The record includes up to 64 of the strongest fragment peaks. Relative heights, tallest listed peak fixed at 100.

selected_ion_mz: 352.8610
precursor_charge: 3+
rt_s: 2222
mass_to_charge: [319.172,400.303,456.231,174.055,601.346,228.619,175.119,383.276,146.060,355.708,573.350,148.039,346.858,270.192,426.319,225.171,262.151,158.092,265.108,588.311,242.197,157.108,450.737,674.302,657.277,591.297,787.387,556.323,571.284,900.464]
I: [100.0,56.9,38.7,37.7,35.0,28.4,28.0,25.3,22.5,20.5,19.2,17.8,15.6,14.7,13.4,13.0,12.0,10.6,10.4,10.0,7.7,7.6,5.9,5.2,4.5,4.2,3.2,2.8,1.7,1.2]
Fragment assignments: y1-H2O = 157.108, y1-NH3 = 158.092, y1 = 175.119, y4++ = 228.619, a2 = 242.197, y2 = 262.151, b2 = 270.192, y3 = 319.172, parent-H2O+++ = 346.858, b3 = 383.276, y7++ = 450.737, y4 = 456.231, a4 = 573.350, b4 = 601.346, y5-NH3 = 657.277, y5 = 674.302, y6 = 787.387, y7 = 900.464
First choice: RLLW[Dioxidation]HGSR - probable, 90%
Modifications: dioxidation on W4; Molecular formula: C46H73N17O12; Explained intensity: 63%; Cleavages seen: 7 of 7; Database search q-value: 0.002; Species: Homo sapiens; Precursor neutral mass: 1055.561 Da; Order not fixed by the main ion series: none

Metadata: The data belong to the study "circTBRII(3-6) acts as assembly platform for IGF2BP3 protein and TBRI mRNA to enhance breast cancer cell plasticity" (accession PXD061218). Species sampled: Homo sapiens. The sample: strain: MDA-MB-231; material: cell lysate; extract: RNA pull-down with biotinylated antisense probe, on-bead tryptic digest. The peptides come from proteins digested with trypsin. How were the spectra acquired? On Orbitrap Exploris 480, using HCD.